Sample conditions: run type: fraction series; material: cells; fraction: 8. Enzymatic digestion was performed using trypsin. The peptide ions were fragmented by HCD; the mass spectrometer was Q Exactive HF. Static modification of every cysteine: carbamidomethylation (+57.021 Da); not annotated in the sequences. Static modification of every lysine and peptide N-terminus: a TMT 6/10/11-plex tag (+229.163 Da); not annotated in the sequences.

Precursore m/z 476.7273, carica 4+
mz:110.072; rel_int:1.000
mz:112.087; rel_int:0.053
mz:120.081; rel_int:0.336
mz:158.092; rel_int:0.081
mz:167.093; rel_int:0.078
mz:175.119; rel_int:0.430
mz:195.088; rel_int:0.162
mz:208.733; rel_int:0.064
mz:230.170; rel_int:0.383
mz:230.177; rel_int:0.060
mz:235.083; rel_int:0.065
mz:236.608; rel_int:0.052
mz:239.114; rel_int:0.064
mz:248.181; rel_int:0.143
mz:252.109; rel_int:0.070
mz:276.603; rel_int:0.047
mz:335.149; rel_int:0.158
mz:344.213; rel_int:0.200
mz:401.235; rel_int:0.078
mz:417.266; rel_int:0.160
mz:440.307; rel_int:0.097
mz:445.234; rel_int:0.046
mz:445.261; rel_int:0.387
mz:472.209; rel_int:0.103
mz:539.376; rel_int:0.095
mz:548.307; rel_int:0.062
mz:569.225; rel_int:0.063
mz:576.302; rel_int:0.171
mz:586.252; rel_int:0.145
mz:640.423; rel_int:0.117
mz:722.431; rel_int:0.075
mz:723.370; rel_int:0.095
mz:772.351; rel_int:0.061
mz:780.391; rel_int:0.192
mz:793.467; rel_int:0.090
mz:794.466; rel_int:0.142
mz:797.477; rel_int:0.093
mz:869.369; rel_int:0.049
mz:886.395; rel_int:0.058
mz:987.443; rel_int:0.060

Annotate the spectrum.
175.119 = y1, 335.149 = y2, 472.209 = y3, 236.608 = y3^2+, 586.252 = y4, 772.351 = y6, 886.395 = y7, 987.443 = y8, 344.213 = b1, 445.261 = b2, 576.302 = b3, 723.370 = b4, 780.391 = b5, 158.092 = y1-17, 569.225 = y4-17, 869.369 = y7-17, 417.266 = a2, 548.307 = a3, 167.093 = GH-28 internal, 195.088 = GH internal, 239.114 = HT internal, 252.109 = NH internal, 110.072 = immonium H, 112.087 = immonium R-17, 120.081 = immonium F, 230.170 = tag ion

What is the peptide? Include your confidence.
1. NTMFGHTNSVNHCR - confident

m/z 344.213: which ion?
What appears at m/z 344.213 is b1, namely the first residue (N), charge 1+.

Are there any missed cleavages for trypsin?
None were missed.

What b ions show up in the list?
b1, b2, b3, b4 and b5.